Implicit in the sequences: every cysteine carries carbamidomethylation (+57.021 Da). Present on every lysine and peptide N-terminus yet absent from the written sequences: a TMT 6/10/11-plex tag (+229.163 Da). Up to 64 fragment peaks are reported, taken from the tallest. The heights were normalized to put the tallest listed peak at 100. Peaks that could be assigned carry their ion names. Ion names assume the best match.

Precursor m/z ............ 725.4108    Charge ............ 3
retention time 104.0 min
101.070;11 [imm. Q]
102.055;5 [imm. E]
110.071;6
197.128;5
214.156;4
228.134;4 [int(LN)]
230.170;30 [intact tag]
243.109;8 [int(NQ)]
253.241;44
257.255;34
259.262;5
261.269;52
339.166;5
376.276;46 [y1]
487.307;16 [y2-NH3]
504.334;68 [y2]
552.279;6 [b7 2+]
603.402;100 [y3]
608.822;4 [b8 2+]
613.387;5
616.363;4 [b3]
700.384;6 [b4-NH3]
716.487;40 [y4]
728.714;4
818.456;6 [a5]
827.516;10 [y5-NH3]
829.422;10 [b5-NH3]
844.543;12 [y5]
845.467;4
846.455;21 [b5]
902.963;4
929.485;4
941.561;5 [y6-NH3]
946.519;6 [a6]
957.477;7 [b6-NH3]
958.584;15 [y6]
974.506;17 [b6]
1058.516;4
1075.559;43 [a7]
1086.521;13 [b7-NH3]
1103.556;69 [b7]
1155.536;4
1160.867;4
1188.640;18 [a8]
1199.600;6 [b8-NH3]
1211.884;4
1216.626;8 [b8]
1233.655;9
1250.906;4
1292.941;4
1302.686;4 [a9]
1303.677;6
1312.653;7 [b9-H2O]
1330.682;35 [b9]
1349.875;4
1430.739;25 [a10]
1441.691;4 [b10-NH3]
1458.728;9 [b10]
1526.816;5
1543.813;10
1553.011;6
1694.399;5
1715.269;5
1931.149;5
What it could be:
  RTETEQELNQIVQK, confident
Modified residues: only the fixed ones
Mass error: -0.1 ppm
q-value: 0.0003
Organism: Mytilus galloprovincialis
Order not shown by the fragments: R1-E3, T4-E5

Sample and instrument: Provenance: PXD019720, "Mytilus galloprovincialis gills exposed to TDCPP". Species sampled: Mytilus galloprovincialis. Experimental condition: run type: fraction series; material: gills; mixed conditions: control, solvent control (acetone) and TDCPP 10 µg/L at 7 and 28 days; extract: high pH reversed-phase peptide fraction; fraction: fraction 4. The protease used was trypsin. MS/MS acquired on LTQ Orbitrap Elite.